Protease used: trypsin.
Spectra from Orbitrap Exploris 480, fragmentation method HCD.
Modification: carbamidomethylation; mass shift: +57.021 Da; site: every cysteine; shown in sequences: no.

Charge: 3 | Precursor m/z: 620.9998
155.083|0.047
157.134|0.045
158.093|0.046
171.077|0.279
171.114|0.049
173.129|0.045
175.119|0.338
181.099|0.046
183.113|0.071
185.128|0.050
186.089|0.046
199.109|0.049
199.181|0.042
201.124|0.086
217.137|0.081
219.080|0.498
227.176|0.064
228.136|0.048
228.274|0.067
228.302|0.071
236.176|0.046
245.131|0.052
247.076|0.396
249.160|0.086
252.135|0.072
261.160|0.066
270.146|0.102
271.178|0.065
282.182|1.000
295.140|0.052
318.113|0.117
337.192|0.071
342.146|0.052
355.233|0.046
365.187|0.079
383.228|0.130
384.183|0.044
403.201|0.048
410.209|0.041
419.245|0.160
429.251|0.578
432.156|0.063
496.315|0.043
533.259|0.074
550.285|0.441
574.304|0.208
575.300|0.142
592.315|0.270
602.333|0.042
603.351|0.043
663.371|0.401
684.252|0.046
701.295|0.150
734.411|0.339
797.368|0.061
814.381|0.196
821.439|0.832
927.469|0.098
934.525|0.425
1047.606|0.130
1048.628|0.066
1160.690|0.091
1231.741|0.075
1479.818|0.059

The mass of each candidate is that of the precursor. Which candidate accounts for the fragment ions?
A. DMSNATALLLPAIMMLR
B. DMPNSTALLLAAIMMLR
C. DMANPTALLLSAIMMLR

C

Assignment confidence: very strong
Fragment assignments: 157.134: AL-CO internal | 158.093: y1-NH3 | 171.114: PT-CO internal | 173.129: LS-CO internal | 175.119: y1 | 181.099: PT-H2O internal | 183.113: LS-H2O internal | 185.128: AL internal | 186.089: AN internal | 199.109: PT internal | 199.181: LL-CO internal | 201.124: LS internal | 217.137: IM-CO internal | 219.080: a2 | 227.176: LL internal | 245.131: IM internal | 247.076: b2 | 252.135: PTA-H2O internal | 270.146: PTA internal | 271.178: y2-NH3 | 318.113: b3 | 383.228: PTAL internal | 403.201: SAIM internal | 419.245: y3 | 432.156: b4 | 496.315: PTALL internal | 533.259: y4-NH3 | 550.285: y4 | 663.371: y5 | 701.295: b7 | 734.411: y6 | 814.381: b8 | 821.439: y7 | 927.469: b9 | 934.525: y8 | 1047.606: y9 | 1160.690: y10 | 1231.741: y11